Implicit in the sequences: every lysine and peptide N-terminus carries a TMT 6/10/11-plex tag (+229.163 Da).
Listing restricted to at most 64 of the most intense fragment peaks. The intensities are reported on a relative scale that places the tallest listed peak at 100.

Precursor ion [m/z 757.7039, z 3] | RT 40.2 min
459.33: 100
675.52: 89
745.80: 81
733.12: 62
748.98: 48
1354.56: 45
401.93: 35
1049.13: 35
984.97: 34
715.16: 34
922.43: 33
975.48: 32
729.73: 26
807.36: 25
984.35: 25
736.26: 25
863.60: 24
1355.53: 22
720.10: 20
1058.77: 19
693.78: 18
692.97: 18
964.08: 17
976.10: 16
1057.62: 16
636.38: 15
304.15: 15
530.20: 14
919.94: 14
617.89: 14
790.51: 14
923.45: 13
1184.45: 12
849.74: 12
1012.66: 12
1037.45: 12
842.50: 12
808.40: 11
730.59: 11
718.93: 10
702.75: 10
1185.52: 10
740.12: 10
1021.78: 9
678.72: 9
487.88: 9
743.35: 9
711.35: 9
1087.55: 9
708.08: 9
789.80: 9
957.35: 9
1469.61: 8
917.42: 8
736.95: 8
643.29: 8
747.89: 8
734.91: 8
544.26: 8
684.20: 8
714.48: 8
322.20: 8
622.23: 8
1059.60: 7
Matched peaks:
- b6++, 459.33
- b10++, 675.52
- b11++, 733.12
- y11, 1354.56
- b5++, 401.93
- b16++, 1049.13
- y7, 922.43
- b15-H2O++, 975.48
- y6, 807.36
- b15++, 984.35
- b13++, 863.60
- y11 isotope, 1355.53
- y16-H2O++, 964.08
- y2, 304.15
- b14++, 919.94
- b9++, 617.89
- y7 isotope, 923.45
- y9, 1184.45
- y8, 1037.45
- y6 isotope, 808.40
- y9 isotope, 1185.52
- b7++, 487.88
- b8, 1087.55
- b12++, 789.80
- b7-NH3, 957.35
- y12, 1469.61
- b6, 917.42
- b8++, 544.26
Possible peptides:
* PFRGDDGIFDDNFIEER (99%)
PTMs: only the fixed ones; Elemental formula: C98[13C]4H148N25[15N]O33; Precursor mass error: +4.0 ppm; Explained intensity: 54%; Cleavages seen: 12 of 16; Protein match: Sorting nexin-3 (SNX3, O60493); Residues: 102-118; Measured neutral mass: 2270.090 Da; Specificity: one end was not made by the enzyme

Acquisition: Sample organism: Homo sapiens. The protein sample was treated with trypsin for digestion. Precursors were fragmented using CID; instrument: Orbitrap Fusion Lumos. Fragment tolerance: 0.5 m/z.